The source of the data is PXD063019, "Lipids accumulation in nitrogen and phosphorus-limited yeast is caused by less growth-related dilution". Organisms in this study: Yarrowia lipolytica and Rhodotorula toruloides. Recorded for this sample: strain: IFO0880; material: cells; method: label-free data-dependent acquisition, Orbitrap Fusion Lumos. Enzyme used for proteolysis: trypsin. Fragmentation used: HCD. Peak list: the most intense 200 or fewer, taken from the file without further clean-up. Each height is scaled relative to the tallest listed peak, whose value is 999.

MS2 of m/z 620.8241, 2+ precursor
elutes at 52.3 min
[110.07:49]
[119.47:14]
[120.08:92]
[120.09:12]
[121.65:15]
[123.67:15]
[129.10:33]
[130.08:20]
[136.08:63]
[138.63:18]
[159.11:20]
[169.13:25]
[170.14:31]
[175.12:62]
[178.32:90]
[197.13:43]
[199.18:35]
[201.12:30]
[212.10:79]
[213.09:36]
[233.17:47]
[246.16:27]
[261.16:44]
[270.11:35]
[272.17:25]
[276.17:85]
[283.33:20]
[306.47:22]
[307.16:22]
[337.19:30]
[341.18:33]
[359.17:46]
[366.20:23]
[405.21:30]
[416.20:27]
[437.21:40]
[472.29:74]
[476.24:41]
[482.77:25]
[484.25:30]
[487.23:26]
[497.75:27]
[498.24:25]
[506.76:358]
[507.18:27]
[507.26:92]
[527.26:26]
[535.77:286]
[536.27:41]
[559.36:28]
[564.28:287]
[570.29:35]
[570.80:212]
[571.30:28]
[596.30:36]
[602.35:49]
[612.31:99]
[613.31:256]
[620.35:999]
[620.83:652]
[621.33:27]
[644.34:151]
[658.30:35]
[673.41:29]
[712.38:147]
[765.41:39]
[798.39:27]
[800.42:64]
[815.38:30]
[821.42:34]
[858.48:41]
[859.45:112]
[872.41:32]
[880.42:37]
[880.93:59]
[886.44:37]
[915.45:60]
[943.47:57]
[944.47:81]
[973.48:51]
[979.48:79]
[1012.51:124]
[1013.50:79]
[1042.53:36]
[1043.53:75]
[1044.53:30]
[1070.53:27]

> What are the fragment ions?
110.07 (imm. H); 120.08 (imm. F); 175.12 (y1); 276.17 (y2); 307.16 (y5 2+); 359.17 (internal PNF); 405.21 (y3); 437.21 (internal VHAE); 476.24 (y4); 498.24 (internal NFVH); 527.26 (y9-NH3 2+); 535.77 (y9 2+); 536.27 (y9 2+ 13C); 564.28 (y10 2+); 612.31 (p-NH3 2+); 613.31 (y5); 620.83 (p 2+); 621.33 (p 2+ 13C); 712.38 (y6); 765.41 (b7); 859.45 (y7); 973.48 (y8); 1070.53 (y9)

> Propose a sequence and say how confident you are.
LGPNFVHAETR [99%]

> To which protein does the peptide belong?
Inositol hexakisphosphate and diphosphoinositol-pentakisphosphate kinase (AAT19DRAFT_10341, A0A2T0A0H9, Rhodotorula toruloides), residues 250 to 260 (shared; other genes: 3).